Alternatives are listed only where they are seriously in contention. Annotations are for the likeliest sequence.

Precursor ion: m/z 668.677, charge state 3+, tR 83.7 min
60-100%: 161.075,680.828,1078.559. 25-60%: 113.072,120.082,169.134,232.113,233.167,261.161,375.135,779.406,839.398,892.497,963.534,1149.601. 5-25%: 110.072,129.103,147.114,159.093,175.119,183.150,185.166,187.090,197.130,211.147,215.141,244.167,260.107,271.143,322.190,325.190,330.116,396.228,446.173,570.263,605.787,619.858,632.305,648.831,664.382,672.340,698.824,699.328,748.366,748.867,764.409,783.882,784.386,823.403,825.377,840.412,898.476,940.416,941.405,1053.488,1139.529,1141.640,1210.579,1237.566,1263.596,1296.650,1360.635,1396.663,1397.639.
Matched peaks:
147.114  y1 +K
244.167  y2 +P
839.398  y7
1139.529  y10 +GWG
570.263  y10^2
1210.579  y11 +A
605.787  y11^2
1396.663  y12 +W
698.824  y12^2
748.366  y13^2 +V
783.882  y14^2 +A
211.147  b2 +IP
129.103  y1-H2O
183.150  a2
110.072  imm. H
159.093  imm. W
699.328  y12^2 M+1
748.867  y13^2 M+1
784.386  y14^2 M+1
Candidates, best first:
1. IPVQAVWAGWGH[+57.0215]ASENPK	45%
2. IPVQAVWAGWGHASE[+57.0215]NPK	20%
The site of the modification is ambiguous.

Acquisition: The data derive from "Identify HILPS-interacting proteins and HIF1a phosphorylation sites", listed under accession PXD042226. The origin of the sample is Homo sapiens. Sample conditions: material: RNA pull-down eluate; treatment: bait: biotinylated sense HILPS RNA. Proteins were digested with trypsin. Run on Q Exactive, fragmented with HCD.